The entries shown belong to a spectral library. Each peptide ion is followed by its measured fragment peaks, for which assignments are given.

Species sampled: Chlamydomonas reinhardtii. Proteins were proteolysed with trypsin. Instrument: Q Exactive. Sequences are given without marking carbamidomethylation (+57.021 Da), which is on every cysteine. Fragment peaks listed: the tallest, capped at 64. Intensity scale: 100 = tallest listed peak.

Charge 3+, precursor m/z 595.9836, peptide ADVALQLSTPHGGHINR
131.118	10	?
141.065	18	?
157.133	11	internal AL-CO
171.113	13	internal VA
175.120	14	y1
178.053	13	?
185.128	26	internal AL
187.071	24	b2
210.025	16	?
214.155	17	internal LQ-CO
224.141	11	?
235.120	12	internal PH
239.983	10	?
242.149	46	internal LQ
252.275	10	?
258.145	16	a3
286.139	100	b3
289.162	18	y2
312.159	11	?
313.187	23	internal ALQ
327.461	10	?
329.181	19	a4
355.075	10	?
357.068	17	?
357.176	33	b4
358.066	14	?
400.791	10	?
425.240	10	?
444.231	17	y8^2
475.005	10	?
580.530	10	?
653.348	36	y6
659.346	11	?
790.404	14	y7
821.955	12	?
887.460	72	y8
1075.539	28	y10
1188.632	12	y11
Estimated probability: 99%

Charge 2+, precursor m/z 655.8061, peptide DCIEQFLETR
131.173	15	?
133.052	15	?
133.060	95	?
210.024	34	?
234.053	21	?
248.068	21	a2
276.064	100	b2
276.166	26	y2
389.151	21	b3
665.360	18	y5
793.411	35	y6
922.455	62	y7
1035.544	61	y8
Estimated probability: 99%